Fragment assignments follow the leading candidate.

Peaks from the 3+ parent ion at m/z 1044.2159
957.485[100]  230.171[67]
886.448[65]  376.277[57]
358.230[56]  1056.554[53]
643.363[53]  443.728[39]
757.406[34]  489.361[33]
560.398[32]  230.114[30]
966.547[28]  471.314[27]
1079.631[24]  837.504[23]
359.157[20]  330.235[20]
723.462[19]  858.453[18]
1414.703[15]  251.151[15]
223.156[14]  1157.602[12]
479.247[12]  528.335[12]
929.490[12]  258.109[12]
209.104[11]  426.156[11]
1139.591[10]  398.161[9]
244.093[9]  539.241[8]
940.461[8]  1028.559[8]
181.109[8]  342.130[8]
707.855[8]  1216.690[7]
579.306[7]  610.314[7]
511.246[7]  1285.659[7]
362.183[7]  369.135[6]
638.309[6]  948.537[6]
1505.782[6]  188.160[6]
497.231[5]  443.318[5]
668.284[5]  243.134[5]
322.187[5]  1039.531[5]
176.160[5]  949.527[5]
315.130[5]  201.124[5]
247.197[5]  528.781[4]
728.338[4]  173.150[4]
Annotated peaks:
* 376.277 = y1
* 489.361 = y2
* 560.398 = y3
* 723.462 = y4
* 837.504 = y5
* 966.547 = y6
* 1079.631 = y7
* 1216.690 = y8
* 358.230 = b1
* 471.314 = b2
* 528.335 = b3
* 643.363 = b4
* 757.406 = b5
* 886.448 = b6
* 957.485 = b7
* 1056.554 = b8
* 1157.602 = b9
* 1285.659 = b10
* 1414.703 = b11
* 948.537 = y6-H2O
* 949.527 = y6-NH3
* 940.461 = b7-NH3
* 1039.531 = b8-NH3
* 1139.591 = b9-H2O
* 330.235 = a1
* 443.318 = a2
* 858.453 = a6
* 929.490 = a7
* 1028.559 = a8
* 181.109 = int. AH-CO
* 201.124 = int. VT
* 209.104 = int. AH
* 223.156 = int. HL-CO
* 230.114 = int. TQ
* 243.134 = int. EI
* 244.093 = int. NE
* 251.151 = int. HL
* 258.109 = int. QE
* 315.130 = int. NEA
* 322.187 = int. AHL
* 359.157 = int. TQE
* 369.135 = int. C[Carbamidomethyl]AH
* 426.156 = int. GC[Carbamidomethyl]AH
* 230.171 = cleaved tag
Proposed peptides:
1. [TMT6plex]-QLGDNEAVTQEIVGC[Carbamidomethyl]AHLENYALK[TMT6plex] (0.99)
Elemental formula: C130[13C]8H222N34[15N]2O44S
Error: +2.8 ppm
From protein: Vacuolar protein sorting-associated protein VTA1 homolog (Vta1, Q9CR26)
Residues: 73-96
Species: Mus musculus
Residues the ladder does not order: I12-A16

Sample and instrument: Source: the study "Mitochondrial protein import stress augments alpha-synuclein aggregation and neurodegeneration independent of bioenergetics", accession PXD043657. Organism of origin: Mus musculus. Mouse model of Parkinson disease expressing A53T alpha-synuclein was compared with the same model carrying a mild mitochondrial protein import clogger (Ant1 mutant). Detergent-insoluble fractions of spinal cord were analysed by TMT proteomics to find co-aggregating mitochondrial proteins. Sample conditions: material: spinal cord, Triton X-100 insoluble fraction; extract: 0.5% Triton X-100 insoluble fraction. The proteins had been digested by trypsin. Source instrument: Orbitrap Fusion Lumos.